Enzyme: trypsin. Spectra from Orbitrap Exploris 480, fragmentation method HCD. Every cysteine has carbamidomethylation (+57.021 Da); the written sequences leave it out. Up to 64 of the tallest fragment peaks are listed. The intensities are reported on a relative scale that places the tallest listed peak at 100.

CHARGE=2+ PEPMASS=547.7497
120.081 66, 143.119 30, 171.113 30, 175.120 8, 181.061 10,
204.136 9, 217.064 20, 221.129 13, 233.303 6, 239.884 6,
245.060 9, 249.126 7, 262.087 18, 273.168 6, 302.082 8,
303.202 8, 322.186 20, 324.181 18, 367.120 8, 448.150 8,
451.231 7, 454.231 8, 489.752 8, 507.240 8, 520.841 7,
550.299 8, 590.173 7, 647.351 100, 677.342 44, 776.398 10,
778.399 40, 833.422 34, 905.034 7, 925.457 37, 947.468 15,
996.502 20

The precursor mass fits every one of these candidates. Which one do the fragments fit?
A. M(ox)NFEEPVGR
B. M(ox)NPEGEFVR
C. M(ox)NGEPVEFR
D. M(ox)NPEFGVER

M(ox)NGEPVEFR (C). Match counts for b and y ions: 4 for A, 5 for B, 11 for C and 4 for D.

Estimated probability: 99%
Fragment matches: 175.120 y1, 322.186 y2, 451.231 y3, 550.299 y4, 647.351 y5, 324.181 y5++, 776.398 y6, 833.422 y7, 947.468 y8, 262.087 b2, 448.150 b4, 245.060 b2-NH3, 302.082 b3-NH3, 120.081 immonium F